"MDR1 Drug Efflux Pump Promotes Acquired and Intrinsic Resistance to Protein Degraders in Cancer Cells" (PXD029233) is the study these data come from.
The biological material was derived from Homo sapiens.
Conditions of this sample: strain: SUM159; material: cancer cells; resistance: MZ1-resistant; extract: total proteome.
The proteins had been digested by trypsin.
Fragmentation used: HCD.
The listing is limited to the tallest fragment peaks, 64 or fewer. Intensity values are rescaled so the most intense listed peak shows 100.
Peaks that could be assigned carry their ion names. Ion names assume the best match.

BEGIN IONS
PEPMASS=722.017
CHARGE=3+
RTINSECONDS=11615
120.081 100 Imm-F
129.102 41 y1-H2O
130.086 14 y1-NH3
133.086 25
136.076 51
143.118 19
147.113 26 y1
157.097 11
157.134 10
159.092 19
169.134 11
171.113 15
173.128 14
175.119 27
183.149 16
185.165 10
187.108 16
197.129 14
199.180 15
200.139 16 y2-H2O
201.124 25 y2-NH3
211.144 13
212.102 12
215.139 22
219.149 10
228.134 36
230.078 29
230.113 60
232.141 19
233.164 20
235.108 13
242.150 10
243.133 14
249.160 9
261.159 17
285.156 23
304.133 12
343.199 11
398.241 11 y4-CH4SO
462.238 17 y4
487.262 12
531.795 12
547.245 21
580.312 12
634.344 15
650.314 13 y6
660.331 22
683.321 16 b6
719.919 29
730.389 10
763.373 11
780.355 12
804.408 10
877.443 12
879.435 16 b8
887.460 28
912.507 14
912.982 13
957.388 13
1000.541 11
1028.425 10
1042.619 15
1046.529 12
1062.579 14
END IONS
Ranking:
  M(ox)FFALGPVASVAFC(cam)TSPM(ox)AK (90%)
Modifications: oxidation on M1, carbamidomethylation on C14 and oxidation on M18; Molecular formula: C98H150N22O27S3; Protein match: Lysosomal acid lipase/cholesteryl ester hydrolase (LIPA, P38571); Position in protein: 196-215; Taxon: Homo sapiens; Measured neutral mass: 2163.029 Da